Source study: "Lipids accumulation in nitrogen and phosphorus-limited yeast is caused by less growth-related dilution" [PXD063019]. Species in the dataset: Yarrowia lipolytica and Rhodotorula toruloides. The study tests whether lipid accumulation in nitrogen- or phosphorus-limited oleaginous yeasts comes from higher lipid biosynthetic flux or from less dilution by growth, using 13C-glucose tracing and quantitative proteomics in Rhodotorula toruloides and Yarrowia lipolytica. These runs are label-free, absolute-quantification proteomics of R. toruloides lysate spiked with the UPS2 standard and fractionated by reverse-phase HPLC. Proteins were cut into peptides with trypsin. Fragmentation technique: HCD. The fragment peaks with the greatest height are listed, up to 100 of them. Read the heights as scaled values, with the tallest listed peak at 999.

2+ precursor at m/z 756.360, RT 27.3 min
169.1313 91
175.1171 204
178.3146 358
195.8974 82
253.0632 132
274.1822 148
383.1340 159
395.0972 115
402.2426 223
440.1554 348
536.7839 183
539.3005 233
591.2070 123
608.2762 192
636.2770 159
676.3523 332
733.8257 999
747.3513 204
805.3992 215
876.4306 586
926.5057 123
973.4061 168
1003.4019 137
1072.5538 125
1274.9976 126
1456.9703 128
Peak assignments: 175.12 y1 | 274.18 y2 | 402.24 y3 | 539.30 y4 | 676.35 y5 | 805.40 y6 | 876.43 y7 | 1072.55 y9 | 536.78 y9(2+) | 383.13 b3 | 440.16 b4 | 636.28 b6 | 973.41 b9 | 608.28 a6 | 747.35 precursor-H2O(2+)
Peptide: C(+125.05)PGGPVAEHHQVR (0.99)
Chemical formula: C64H98N22O19S
Calculated mass: 1510.7099 Da
Explained intensity: 59%
Backbone bonds with an ion: 9 of 12
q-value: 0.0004